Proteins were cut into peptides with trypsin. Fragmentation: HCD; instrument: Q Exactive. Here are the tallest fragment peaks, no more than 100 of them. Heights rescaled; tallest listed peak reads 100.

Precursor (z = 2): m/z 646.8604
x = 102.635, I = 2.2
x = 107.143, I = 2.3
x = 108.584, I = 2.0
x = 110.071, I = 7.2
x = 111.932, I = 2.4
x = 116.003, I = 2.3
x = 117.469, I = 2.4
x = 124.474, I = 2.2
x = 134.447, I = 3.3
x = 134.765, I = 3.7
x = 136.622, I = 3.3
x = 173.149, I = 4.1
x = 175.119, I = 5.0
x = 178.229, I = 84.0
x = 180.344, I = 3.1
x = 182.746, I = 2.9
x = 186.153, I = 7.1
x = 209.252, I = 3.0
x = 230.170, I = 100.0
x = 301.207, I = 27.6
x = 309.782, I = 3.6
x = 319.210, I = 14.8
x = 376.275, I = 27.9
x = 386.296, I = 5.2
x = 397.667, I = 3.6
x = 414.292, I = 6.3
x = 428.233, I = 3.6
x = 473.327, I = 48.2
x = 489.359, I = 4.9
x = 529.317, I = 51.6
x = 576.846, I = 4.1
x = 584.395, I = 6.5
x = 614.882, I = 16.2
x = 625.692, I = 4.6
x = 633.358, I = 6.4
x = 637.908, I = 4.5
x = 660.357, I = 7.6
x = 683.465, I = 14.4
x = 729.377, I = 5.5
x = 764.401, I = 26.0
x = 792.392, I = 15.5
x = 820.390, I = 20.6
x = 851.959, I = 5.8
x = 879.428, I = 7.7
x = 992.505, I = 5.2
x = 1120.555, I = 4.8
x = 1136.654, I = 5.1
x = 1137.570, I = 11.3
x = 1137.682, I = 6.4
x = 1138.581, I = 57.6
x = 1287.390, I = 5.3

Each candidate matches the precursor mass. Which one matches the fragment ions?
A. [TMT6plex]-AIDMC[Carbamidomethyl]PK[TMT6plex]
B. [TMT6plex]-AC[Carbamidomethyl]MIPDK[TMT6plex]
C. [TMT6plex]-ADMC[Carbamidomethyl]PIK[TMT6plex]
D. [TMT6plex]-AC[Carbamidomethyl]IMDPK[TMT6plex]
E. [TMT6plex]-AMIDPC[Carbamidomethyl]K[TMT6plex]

A: [TMT6plex]-AIDMC[Carbamidomethyl]PK[TMT6plex]. Series b and y, matched ions: 11 for A, 3 for B, 4 for C, 5 for D and 5 for E.

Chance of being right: 0.99
Fragment assignments:
- cleaved tag, 230.170
- b1, 301.207
- y1, 376.275
- a2, 386.296
- b2, 414.292
- y2, 473.327
- b3, 529.317
- y3, 633.358
- b4, 660.357
- y4, 764.401
- a5, 792.392
- b5, 820.390
- y5, 879.428
- y6, 992.505